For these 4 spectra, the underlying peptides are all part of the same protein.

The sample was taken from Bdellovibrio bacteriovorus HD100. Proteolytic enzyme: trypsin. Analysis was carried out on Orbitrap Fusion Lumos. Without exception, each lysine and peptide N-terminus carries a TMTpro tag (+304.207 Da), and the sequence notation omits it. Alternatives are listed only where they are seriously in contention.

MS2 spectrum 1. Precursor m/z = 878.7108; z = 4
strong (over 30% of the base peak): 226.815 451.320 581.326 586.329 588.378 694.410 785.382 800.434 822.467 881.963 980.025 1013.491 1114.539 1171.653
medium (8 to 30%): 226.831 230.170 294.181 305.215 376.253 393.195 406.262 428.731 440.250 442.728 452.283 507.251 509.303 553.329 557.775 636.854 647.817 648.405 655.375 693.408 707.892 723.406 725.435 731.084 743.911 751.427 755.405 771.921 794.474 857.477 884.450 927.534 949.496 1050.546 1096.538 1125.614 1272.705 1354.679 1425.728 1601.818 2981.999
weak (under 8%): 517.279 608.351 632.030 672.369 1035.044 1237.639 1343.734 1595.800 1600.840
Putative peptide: GFM[+15.9949]EVETPTLQPVYGGAAATPFTTHHK, high, 98%
Assignments: 1114.539 b7, 451.320 y1, 1171.653 y7, 881.963 y14²⁺, 1013.491 b6, 588.378 y2, 980.025 y16²⁺, 785.382 b4, 586.329 y7²⁺, 800.434 y13²⁺, 884.450 b5, 440.250 internal-PTLQ, 725.435 y3, 305.215 whole tag, 1272.705 y8, 636.854 y8²⁺, 771.921 y12²⁺, 1096.538 b7-H2O, 707.892 y10²⁺, 1050.546 b7-CH4SO, 949.496 b6-CH4SO, 927.534 y5, 509.303 b2, 1425.728 b10, 672.369 y9²⁺, 1343.734 y9, 1035.044 y17-H2O²⁺

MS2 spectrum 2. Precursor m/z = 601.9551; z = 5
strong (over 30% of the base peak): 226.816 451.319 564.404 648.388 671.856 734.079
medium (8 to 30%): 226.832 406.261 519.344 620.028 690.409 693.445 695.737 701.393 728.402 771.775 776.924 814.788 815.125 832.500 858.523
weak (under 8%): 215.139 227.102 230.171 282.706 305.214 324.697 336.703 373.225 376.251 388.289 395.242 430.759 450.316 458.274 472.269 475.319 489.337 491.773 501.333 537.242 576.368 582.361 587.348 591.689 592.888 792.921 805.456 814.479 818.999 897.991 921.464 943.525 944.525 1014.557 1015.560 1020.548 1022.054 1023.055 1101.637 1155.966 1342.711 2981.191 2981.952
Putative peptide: TIEPLPEKFHGVQDIEIK, high, 99%
Assignments: 451.319 y1, 734.079 b14³⁺, 648.388 b3, 564.404 y2, 519.344 b2, 693.445 y3, 815.125 b16³⁺ isotope, 406.261 b1, 620.028 b11³⁺, 858.523 b5, 832.500 b9²⁺, 771.775 b15³⁺, 695.737 b13³⁺, 814.788 b16³⁺, 282.706 y2²⁺, 305.214 whole tag, 501.333 b2-H2O, 227.102 internal-EP
Probably mixed in: AVTNVAELNALVER (3+), giving 475.319 b2, 576.368 b3, 587.348 y5, 690.409 b4, 701.393 y6, 814.479 y7, 943.525 y8, 1014.557 y9

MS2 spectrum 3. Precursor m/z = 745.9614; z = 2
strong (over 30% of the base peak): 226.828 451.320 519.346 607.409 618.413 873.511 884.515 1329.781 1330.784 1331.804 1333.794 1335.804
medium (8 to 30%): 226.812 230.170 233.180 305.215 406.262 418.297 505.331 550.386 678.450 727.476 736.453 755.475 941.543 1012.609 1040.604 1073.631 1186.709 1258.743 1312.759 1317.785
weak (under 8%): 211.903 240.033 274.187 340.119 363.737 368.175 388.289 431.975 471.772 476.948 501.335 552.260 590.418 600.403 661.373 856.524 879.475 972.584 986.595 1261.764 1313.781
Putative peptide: LTVHEGVK, high, 99%
Assignments: 607.409 y3, 451.320 y1, 618.413 b3, 873.511 y5, 884.515 b5, 519.346 b2, 1040.604 b7, 736.453 y4, 941.543 b6, 418.297 b1, 305.215 whole tag, 1073.631 y7, 755.475 b4, 550.386 y2, 1012.609 a7, 727.476 a4, 972.584 y6, 856.524 a5, 590.418 a3, 600.403 b3-H2O, 501.335 b2-H2O

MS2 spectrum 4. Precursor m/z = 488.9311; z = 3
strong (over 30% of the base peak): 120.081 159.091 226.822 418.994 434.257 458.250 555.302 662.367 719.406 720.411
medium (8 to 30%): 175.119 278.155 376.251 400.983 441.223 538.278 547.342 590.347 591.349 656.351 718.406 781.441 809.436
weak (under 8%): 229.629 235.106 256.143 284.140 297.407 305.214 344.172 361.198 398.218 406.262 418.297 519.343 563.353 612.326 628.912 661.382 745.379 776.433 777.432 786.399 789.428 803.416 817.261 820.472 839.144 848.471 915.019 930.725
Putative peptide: EIDFTPPWR, high, 99%
Assignments: 662.367 b3, 555.302 y4, 434.257 b1, 458.250 y3, 120.081 Imm-F, 159.091 Imm-W, 278.155 y4²⁺, 547.342 b2, 809.436 b4, 175.119 y1, 656.351 y5, 538.278 y4-NH3, 781.441 a4, 441.223 y3-NH3, 284.140 internal-PW, 406.262 a1, 229.629 y3²⁺, 361.198 y2, 344.172 y2-NH3, 305.214 whole tag, 803.416 y6, 519.343 a2, 256.143 internal-PW-CO, 786.399 y6-NH3

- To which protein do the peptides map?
  Lysine--tRNA ligase (lysS, Q6MKP9).

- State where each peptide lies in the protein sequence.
  TIEPLPEKFHGVQDIEIK (151-168), GFMEVETPTLQPVYGGAAATPFTTHHK (204-230), EIDFTPPWR (319-327), LTVHEGVK (329-336).

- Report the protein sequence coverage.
  The coverage comes to 62 of 504 residues, or 12%.